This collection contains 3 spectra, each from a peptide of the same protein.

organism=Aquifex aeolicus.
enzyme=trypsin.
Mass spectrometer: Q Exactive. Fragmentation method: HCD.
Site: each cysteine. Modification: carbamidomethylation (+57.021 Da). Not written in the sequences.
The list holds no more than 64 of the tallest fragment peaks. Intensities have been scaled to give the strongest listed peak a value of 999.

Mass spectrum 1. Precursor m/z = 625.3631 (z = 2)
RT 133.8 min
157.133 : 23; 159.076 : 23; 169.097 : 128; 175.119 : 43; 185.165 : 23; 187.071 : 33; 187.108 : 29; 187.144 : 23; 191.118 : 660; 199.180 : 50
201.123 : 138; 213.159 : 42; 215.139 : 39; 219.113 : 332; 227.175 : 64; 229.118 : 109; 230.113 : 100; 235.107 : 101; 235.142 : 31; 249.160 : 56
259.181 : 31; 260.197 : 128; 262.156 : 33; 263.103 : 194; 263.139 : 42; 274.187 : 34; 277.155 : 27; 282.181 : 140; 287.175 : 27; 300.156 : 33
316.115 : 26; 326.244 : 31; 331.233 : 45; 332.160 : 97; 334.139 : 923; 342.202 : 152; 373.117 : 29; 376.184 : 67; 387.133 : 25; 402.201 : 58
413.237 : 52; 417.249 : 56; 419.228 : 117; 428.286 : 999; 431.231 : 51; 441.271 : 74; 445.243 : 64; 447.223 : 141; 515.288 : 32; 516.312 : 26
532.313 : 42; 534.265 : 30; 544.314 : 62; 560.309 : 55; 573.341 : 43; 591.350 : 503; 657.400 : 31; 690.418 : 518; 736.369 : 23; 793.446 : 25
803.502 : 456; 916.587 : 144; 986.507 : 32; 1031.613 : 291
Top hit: AFDLLVYPAIK (99%)
Peak annotations:
260.197  y2 +IK
331.233  y3 +A
428.286  y4 +P
591.350  y5 +Y
690.418  y6 +V
803.502  y7 +L
916.587  y8 +L
1031.613  y9 +D
516.312  y9(2+)
219.113  b2 +AF
334.139  b3 +D
447.223  b4 +L
560.309  b5 +L
191.118  a2
419.228  a4
532.313  a5
169.097  internal PA
185.165  internal LV-28
199.180  internal LL-28
201.123  internal DL-28
213.159  internal LV
227.175  internal LL
229.118  internal DL
235.107  internal FD-28
235.142  internal VY-28
263.103  internal FD
263.139  internal VY
282.181  internal PAI
326.244  internal LLV
332.160  internal YPA
342.202  internal DLL
376.184  internal FDL
431.231  internal VYPA
441.271  internal DLLV
445.243  internal YPAI

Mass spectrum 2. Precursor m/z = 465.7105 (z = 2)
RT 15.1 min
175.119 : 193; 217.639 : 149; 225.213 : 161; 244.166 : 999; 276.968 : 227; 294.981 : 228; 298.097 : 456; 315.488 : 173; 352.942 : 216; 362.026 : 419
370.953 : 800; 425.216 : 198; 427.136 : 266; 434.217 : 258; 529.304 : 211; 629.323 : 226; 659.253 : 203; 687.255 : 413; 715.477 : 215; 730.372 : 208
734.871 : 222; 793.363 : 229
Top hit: HCEPYPK (90%)
Peak annotations:
244.166  y2 +PK
793.363  y6
298.097  b2 +HC
427.136  b3 +E
687.255  b5 +PY

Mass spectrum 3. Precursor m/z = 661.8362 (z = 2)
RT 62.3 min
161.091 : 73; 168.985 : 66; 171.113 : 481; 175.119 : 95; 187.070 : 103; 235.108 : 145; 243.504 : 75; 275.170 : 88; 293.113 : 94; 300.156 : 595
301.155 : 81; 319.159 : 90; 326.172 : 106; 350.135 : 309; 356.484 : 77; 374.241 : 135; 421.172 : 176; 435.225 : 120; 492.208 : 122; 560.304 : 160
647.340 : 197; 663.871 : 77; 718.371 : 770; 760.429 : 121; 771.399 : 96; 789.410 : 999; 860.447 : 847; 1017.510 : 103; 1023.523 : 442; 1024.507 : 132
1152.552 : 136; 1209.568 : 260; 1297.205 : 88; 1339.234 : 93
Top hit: IGEYAAGTGENLK (99%)
Peak annotations:
374.241  y3 +NLK
560.304  y5 +GE
718.371  y7 +GT
789.410  y8 +A
860.447  y9 +A
1152.552  y11 +EY
1209.568  y12 +G
171.113  b2 +IG
300.156  b3 +E
771.399  y8-18
187.070  internal GE
235.108  internal YA
293.113  internal EY
350.135  internal GEY
421.172  internal GEYA

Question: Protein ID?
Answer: Molybdopterin molybdenumtransferase (moeA1, O66448).

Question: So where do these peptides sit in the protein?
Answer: IGEYAAGTGENLK (74-86), AFDLLVYPAIK (306-316), HCEPYPK (360-366).

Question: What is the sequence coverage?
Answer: Covered residues: 31/402 (8%).